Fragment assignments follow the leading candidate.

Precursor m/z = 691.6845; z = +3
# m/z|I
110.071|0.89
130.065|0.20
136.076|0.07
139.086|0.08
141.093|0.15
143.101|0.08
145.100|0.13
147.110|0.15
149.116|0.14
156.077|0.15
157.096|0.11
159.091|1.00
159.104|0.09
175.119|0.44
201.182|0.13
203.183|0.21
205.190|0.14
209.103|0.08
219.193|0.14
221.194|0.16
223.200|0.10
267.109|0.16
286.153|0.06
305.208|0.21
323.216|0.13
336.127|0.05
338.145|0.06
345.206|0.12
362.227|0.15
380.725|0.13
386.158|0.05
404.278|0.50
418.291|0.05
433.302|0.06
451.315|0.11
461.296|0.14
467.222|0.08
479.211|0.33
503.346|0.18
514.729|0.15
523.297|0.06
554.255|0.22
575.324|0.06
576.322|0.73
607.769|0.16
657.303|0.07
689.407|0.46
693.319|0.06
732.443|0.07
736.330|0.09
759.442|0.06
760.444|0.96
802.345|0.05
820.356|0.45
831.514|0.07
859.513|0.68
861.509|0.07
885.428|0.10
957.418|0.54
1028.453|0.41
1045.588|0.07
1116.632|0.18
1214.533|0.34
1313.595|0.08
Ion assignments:
175.119  y1 +R
467.222  y3 +YE
554.255  y4 +S
820.356  y6 +EH
957.418  y7 +H
479.211  y7 2+
1028.453  y8 +A
514.729  y8 2+
1214.533  y9 +W
607.769  y9 2+
1313.595  y10 +V
657.303  y10 2+
461.296  b2 +[+304.2054]-GV
576.322  b3 +D
689.407  b4 +L
760.444  b5 +A
859.513  b6 +V
1045.588  b7 +W
1116.632  b8 +A
286.153  y2-H2O
802.345  y6-H2O
433.302  a2
209.103  AH internal
267.109  HE internal
338.145  AHE internal
110.071  immonium H
136.076  immonium Y
159.091  immonium W
Top hit: [+304.2054]-GVDLAVWAHEHSYER (99%)
PTMs: an iTRAQ 8-plex tag on the N-terminus; Formula: C86[13C]7H137N26[15N]O27; Monoisotopic mass: 2072.0382 Da; Matched intensity: 67%; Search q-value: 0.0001; Specificity: one end was not made by the enzyme

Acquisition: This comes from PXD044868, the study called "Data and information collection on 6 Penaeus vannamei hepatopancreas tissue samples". The sample was sourced from Penaeus vannamei. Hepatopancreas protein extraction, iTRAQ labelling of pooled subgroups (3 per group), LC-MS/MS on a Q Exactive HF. Sample conditions: material: hepatopancreas; treatment: white spot syndrome virus infection; time: 12 h post infection. Digest: trypsin. The data come from Q Exactive HF.